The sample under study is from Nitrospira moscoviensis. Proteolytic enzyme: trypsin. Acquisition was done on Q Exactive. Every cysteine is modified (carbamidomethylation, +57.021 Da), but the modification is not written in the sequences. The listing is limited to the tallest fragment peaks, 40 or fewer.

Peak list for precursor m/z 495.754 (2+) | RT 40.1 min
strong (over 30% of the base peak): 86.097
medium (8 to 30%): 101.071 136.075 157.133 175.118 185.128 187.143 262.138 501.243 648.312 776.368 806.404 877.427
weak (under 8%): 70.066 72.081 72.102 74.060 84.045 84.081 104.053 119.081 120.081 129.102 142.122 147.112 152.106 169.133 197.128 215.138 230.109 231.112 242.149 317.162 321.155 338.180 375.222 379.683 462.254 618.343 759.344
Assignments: y1 +R at 175.118, y2 +Y at 338.180, y3 +Y at 501.243, y4 +F at 648.312, y5 +Q at 776.368, b2 +LT at 215.138, y2-NH3 at 321.155, y5-NH3 at 759.344, b2-H2O at 197.128, a2 at 187.143, imm. T at 74.060, imm. Q-NH3 at 84.045, imm. L/I at 86.097, imm. Q at 101.071, imm. F at 120.081, imm. Y at 136.075
Suggested sequence: LTQFYYR
How sure: almost certain
Calculated mass: 989.4971 Da
Bond coverage: 5 of 6
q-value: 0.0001
Residues whose order the peaks leave open: L1-T2
Likely interfering peptide: LAGMGVSIDK [z=2] - y1 at 147.112, b2 at 185.128, b3 at 242.149, y2 at 262.138, y3 at 375.222, y4 at 462.254, y6 at 618.343, y8 at 806.404